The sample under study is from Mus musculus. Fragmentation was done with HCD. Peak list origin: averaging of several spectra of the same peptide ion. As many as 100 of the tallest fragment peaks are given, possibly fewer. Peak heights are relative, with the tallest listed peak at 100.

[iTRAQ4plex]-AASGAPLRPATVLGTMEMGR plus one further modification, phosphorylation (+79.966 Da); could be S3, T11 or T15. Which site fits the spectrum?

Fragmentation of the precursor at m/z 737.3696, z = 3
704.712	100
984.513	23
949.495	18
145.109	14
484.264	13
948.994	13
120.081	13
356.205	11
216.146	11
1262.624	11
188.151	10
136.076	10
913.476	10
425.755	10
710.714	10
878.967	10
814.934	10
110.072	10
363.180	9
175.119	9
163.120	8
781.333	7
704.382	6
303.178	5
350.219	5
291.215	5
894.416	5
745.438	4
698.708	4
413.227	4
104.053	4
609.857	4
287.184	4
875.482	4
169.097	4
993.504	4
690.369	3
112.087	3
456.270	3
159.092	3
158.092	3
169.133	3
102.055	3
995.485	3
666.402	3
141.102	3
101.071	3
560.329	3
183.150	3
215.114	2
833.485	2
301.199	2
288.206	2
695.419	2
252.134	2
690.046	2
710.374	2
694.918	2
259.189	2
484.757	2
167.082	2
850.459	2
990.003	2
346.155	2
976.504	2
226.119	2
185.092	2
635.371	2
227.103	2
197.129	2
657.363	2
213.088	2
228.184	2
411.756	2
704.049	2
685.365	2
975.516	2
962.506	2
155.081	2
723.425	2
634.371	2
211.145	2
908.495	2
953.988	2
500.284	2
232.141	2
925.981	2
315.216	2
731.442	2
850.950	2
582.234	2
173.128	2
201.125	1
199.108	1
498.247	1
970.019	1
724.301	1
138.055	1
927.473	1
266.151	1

The ions y15++ at 814.934, y17++ at 878.967 and y12 at 1262.624 fit S3 and not T11. ion(s): y15++ at 814.934, y17++ at 878.967 and y12 at 1262.624 | fits: S3 | does not fit: T15. site: S3 | peptide: [iTRAQ4plex]-AAS[Phospho]GAPLRPATVLGTMEMGR.

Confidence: 99%
Matched peaks: y1 +R at 175.119 | y2 +G at 232.141 | y3 +M at 363.180 | y7 at 781.333 | y8 +L at 894.416 | y12 at 1262.624 | y15++ +PLR at 814.934 | y16++ +A at 850.459 | y17++ +G at 878.967 | b1 +[iTRAQ4plex]-A at 216.146 | b2 +A at 287.184 | b5 +S[Phospho]GA at 582.234 | y1-NH3 at 158.092 | y2-NH3 at 215.114 | y3-NH3 at 346.155 | y18-H3PO4++ at 913.476 | y19-H3PO4++ at 948.994 | b3-H3PO4 at 356.205 | b4-H3PO4 at 413.227 | b5-H3PO4 at 484.264 | b8-H3PO4++ at 425.755 | b11-H3PO4++ at 560.329 | b12-H3PO4++ at 609.857 | b13-H3PO4++ at 666.402 | b14-H3PO4++ at 694.918 | b15-H3PO4++ at 745.438 | b17-H3PO4++ at 875.482 | a1 at 188.151 | a2 at 259.189 | p-H3PO4+++ at 704.712 | AP-CO internal at 141.102 | AP internal at 169.097 | TV-CO internal at 173.128 | PL-CO internal at 183.150 | TV internal at 201.125 | PL internal at 211.145 | GAP internal at 226.119 | E immonium at 102.055 | M immonium at 104.053 | R-NH3 immonium at 112.087 | whole tag at 145.109 | b14-H3PO4++ M+1 at 695.419 | y16++ M+1 at 850.950 | y19-H3PO4++ M+1 at 949.495